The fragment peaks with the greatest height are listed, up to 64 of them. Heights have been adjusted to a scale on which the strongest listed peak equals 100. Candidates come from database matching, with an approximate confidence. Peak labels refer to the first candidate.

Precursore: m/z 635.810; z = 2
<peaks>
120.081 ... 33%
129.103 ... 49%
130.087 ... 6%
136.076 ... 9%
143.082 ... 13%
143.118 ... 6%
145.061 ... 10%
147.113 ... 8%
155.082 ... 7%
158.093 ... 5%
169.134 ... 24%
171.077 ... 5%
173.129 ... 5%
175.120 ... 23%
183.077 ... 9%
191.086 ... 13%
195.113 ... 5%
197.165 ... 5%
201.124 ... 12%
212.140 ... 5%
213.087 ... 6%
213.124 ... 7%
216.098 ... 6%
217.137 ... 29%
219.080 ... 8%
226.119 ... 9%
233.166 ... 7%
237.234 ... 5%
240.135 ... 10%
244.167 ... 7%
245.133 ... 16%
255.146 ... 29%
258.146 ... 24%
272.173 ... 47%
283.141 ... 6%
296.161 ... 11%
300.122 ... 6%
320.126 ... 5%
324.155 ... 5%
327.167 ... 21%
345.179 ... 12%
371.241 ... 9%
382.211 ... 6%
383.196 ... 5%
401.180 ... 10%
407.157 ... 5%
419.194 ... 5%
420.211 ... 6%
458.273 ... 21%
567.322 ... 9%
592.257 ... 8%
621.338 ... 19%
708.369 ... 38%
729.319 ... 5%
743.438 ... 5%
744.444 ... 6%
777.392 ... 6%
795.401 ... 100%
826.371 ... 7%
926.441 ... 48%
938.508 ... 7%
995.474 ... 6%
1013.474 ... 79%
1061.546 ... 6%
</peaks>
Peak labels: 175.12 is y1, 272.17 is y2, 371.24 is y3, 458.27 is y4, 621.34 is y5, 708.37 is y6, 795.40 is y7, 926.44 is y8, 1013.47 is y9, 145.06 is b2, 258.15 is b3, 345.18 is b4, 158.09 is y1-NH3, 255.15 is y2-NH3, 777.39 is y7-H2O, 240.14 is b3-H2O, 327.17 is b4-H2O, 173.13 is int. LS-CO, 191.09 is int. SM-CO, 201.12 is int. LS, 219.08 is int. SM, 419.19 is int. LSMS, 136.08 is Imm-Y
Peptide matches: {"SGLSMSSYSVPR": "almost certain"}
Monoisotopic mass: 1269.6023 Da
Explained intensity: 59%
Cleavages seen: 10 of 11
Species: Homo sapiens
Observed mass: 1269.605 Da
Specificity: one end was not made by the enzyme
Residues whose order the peaks leave open: S1-G2

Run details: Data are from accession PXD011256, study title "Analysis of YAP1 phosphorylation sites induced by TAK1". Taxonomy: Homo sapiens. Sample conditions: strain: HEK293T; material: cells; genotype: Flag-YAP with HA-TAK1 kinase-dead overexpression; extract: anti-Flag immunoprecipitate (YAP). The protein sample was treated with trypsin for digestion. Fragmentation: HCD; instrument: LTQ Orbitrap Elite.